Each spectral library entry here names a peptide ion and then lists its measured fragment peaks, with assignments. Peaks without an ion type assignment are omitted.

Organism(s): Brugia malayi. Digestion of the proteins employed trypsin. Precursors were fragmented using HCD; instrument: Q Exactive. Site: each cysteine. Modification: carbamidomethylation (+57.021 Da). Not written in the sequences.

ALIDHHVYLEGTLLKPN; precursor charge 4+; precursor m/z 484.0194
x=102.0550 y=0.04 <imm. E>
x=110.0712 y=0.30 <imm. H>
x=133.0604 y=0.07 <y1>
x=136.0752 y=0.39 <imm. Y>
x=157.1329 y=0.47 <a2>
x=185.1278 y=0.13 <b2>
x=187.1432 y=0.04 <internal-TL-CO>
x=209.1390 y=0.05 <internal-HV-CO>
x=213.0862 y=0.11 <y2-NH3>
x=215.1381 y=0.05 <internal-TL>
x=226.1538 y=0.11 <internal-KP>
x=230.1126 y=1.00 <y2>
x=236.1492 y=0.04 <y4++>
x=237.1334 y=0.05 <internal-HV>
x=242.1855 y=0.09 <internal-LK>
x=247.1290 y=0.03 <internal-HH-CO>
x=253.0915 y=0.06 <internal-DH>
x=275.1237 y=0.08 <internal-HH>
x=300.1546 y=0.03 <internal-LEG>
x=358.2068 y=0.19 <y3>
x=366.1758 y=0.07 <internal-IDH>
x=390.1497 y=0.08 <internal-DHH>
x=393.7155 y=0.07 <b7++>
x=471.2906 y=0.27 <y4>
x=475.2443 y=0.15 <b8++>
x=479.5145 y=0.08 <prec-H2O++++>
x=479.7649 y=0.06 <prec-NH3++++>
x=489.2181 y=0.04 <internal-DHHV>
x=503.2339 y=0.07 <internal-IDHH>
x=531.7890 y=0.07 <b9++>
x=550.2959 y=0.06 <b5>
x=584.3743 y=0.09 <y5>
x=596.3079 y=0.07 <b10++>
x=624.8188 y=0.12 <b11++>
x=659.3566 y=0.06 <a6>
x=666.3386 y=0.11 <b12-H2O++>
x=675.3416 y=0.04 <b12++>
x=687.3525 y=0.15 <b6>
x=786.4229 y=0.13 <b7>
x=949.4836 y=0.07 <b8>
Estimated probability: 0.99

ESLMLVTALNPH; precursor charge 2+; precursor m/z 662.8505
x=102.0549 y=0.08 <a1>
x=104.0526 y=0.15 <imm. M>
x=110.0709 y=0.34 <imm. H>
x=156.0758 y=0.82 <y1>
x=173.1275 y=0.10 <internal-SL-CO>
x=183.1120 y=0.07 <internal-SL-H2O>
x=189.0854 y=0.09 <a2>
x=199.0699 y=0.26 <b2-H2O>
x=201.1220 y=0.29 <internal-SL>
x=217.0802 y=0.08 <b2>
x=217.1353 y=0.27 <internal-LM-CO>
x=235.1172 y=0.71 <y2-H2O>
x=245.1296 y=0.08 <internal-LM>
x=253.1276 y=1.00 <y2>
x=312.1531 y=0.47 <b3-H2O>
x=330.1636 y=0.23 <b3>
x=443.1934 y=0.15 <b4-H2O>
x=461.2010 y=0.11 <b4>
x=551.2930 y=0.09 <y5>
x=556.2744 y=0.08 <b5-H2O>
x=652.3353 y=0.55 <y6>
x=751.4042 y=0.51 <y7>
x=864.4849 y=0.26 <y8>
Estimated probability: 0.99